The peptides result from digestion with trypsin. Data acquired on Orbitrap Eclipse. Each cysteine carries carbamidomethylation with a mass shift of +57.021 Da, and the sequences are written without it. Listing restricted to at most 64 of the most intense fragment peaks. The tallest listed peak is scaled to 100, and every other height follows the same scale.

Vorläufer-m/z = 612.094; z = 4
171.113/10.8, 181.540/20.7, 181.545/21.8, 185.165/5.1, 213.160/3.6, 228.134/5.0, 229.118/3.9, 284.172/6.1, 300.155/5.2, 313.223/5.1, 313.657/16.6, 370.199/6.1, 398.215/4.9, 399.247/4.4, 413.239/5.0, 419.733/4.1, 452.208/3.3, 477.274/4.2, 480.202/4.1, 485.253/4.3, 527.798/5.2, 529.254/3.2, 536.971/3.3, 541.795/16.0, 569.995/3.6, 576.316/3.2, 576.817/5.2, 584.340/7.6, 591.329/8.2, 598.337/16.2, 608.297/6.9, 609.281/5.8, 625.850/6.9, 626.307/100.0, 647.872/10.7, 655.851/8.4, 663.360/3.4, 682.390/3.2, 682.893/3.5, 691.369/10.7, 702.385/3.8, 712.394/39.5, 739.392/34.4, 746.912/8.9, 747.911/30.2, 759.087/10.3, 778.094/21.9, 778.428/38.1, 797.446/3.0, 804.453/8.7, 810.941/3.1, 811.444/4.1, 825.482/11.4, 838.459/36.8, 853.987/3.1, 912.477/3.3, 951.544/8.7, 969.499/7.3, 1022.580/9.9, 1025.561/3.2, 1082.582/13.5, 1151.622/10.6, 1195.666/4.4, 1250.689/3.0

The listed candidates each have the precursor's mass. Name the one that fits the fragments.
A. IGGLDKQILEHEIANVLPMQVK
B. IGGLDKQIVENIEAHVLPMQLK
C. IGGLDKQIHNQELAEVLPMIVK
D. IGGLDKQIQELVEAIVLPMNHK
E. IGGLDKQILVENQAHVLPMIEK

D = IGGLDKQIQELVEAIVLPMNHK.

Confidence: 99%
Marked peaks:
- 284.172: y2+
- 398.215: y3+
- 529.254: y4+
- 626.307: y5+
- 313.657: y5++
- 739.392: y6+
- 370.199: y6++
- 838.459: y7+
- 419.733: y7++
- 951.544: y8+
- 1022.580: y9+
- 1151.622: y10+
- 576.316: y10++
- 1250.689: y11+
- 625.850: y11++
- 682.390: y12++
- 746.912: y13++
- 810.941: y14++
- 702.385: y18+++
- 759.087: y20+++
- 778.094: y21+++
- 171.113: b2+
- 228.134: b3+
- 584.340: b6+
- 712.394: b7+
- 825.482: b8+
- 477.274: b9++
- 1082.582: b10+
- 541.795: b10++
- 1195.666: b11+
- 598.337: b11++
- 647.872: b12++
- 747.911: b14++
- 804.453: b15++
- 853.987: b16++
- 609.281: y5-NH3+
- 185.165: LV-CO internal
- 213.160: LV internal
- 229.118: LD internal
- 300.155: VEA internal
- 413.239: LVEA internal
- 480.202: PMNH internal
- 682.893: y12++ 13C
- 778.428: y21+++ 13C
- 811.444: y14++ 13C